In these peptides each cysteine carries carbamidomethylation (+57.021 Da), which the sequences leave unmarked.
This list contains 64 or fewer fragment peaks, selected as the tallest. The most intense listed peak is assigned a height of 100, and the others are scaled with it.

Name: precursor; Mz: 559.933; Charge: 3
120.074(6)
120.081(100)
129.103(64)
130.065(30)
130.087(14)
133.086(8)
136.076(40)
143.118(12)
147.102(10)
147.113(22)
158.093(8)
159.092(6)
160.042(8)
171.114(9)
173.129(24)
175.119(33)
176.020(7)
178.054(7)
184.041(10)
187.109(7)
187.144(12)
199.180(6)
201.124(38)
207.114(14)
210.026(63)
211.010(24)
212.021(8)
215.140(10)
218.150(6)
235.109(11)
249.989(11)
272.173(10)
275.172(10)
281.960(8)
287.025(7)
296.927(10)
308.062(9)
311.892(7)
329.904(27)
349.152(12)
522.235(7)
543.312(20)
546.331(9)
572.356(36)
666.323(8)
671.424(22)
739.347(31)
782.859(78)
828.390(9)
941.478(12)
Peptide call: ISFEEMLEMASLGAK plus a sodium ion in place of a proton (+21.982 Da), site not determined
Match probability: 90%
Annotated peaks:
* 120.081 = imm F
* 782.859 = y14 2+
* 129.103 = y1-H2O
* 201.124 = b2
* 739.347 = y13 2+
* 173.129 = a2
* 147.113 = y1
* 130.087 = y1-NH3
* 941.478 = y9
* 275.172 = y3
* 828.390 = y8
* 546.331 = y6
* 218.150 = y2

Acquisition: Digested with trypsin. Instrument of acquisition: Q Exactive.